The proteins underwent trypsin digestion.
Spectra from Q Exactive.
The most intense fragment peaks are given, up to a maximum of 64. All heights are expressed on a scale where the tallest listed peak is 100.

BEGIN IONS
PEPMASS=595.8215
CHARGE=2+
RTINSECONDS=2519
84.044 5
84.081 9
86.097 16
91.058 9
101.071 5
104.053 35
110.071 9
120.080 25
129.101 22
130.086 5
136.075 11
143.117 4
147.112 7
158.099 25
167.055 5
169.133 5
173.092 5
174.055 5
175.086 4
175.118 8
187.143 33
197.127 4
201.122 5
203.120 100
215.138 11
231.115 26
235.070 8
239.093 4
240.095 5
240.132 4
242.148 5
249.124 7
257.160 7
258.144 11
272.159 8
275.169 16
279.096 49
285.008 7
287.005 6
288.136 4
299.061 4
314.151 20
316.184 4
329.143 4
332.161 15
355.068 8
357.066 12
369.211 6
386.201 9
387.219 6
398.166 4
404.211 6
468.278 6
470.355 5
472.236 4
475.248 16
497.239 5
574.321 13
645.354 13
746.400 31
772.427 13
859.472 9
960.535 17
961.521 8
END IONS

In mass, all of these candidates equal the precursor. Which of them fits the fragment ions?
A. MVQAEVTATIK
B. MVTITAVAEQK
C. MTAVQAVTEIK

The answer is B, MVTITAVAEQK.

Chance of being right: 99%
Assignments:
imm(E-18): 84.044
imm(K-17): 84.081
imm(L/I): 86.097
imm(Q): 101.071
imm(M): 104.053
y1-18: 129.101
y1-17: 130.086
y1: 147.112
internal-TA: 173.092
internal-TI-28: 187.143
internal-TI-18: 197.127
internal-VT: 201.122
a2: 203.120
internal-TI: 215.138
b2: 231.115
internal-AVA: 242.148
y2-18: 257.160
y2-17: 258.144
internal-TAV: 272.159
y2: 275.169
b3-18: 314.151
internal-TIT: 316.184
internal-AEQ: 329.143
b3: 332.161
y3-18: 386.201
internal-TITA: 387.219
y3: 404.211
y4: 475.248
y5: 574.321
y6: 645.354
y7: 746.400
y9: 960.535